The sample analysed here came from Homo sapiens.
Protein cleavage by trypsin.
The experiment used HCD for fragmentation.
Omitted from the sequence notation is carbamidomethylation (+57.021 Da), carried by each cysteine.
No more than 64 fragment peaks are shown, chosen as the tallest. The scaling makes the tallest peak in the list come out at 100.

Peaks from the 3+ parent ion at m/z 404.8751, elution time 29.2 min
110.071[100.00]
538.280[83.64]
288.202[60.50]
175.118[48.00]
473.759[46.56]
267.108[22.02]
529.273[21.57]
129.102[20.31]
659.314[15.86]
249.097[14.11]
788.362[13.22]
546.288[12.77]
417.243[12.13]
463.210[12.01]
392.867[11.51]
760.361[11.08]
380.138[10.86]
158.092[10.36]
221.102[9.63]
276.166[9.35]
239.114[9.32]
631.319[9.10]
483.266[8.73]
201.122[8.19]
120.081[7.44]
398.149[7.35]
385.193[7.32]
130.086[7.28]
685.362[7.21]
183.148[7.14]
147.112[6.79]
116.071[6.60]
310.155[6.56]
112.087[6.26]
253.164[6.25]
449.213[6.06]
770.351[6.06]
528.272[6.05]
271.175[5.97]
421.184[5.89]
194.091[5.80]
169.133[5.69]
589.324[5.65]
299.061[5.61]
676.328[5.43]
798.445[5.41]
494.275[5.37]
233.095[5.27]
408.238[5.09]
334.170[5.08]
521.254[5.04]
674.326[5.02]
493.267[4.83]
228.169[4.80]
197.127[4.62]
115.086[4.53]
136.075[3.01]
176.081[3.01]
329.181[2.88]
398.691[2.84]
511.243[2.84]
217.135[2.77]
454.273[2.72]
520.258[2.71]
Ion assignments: 175.118 (y1); 288.202 (y2); 417.243 (y3); 546.288 (y4); 408.238 (y6 2+); 473.759 (y7 2+); 538.280 (y8 2+); 267.108 (b2); 398.149 (b3); 334.170 (b5 2+); 398.691 (b6 2+); 463.210 (b7 2+); 158.092 (y1-NH3); 271.175 (y2-NH3); 528.272 (y4-H2O); 685.362 (y5-NH3); 798.445 (y6-NH3); 529.273 (y8-H2O 2+); 249.097 (b2-H2O); 380.138 (b3-H2O); 239.114 (a2); 110.071 (immonium H); 112.087 (immonium R-NH3)
Possible peptides: {"HEMLREELR": 0.99}
Mods: none
Formula: C50H85N17O16S
Calculated monoisotopic mass: 1211.6081 Da
Precursor error: -3.8 ppm
Explained intensity: 65%
Bonds covered: 7 of 8
Source protein: Pericentriolar material 1 protein (PCM1, Q15154)
Protein's organism: Homo sapiens
Residues the ladder does not order: L4-R5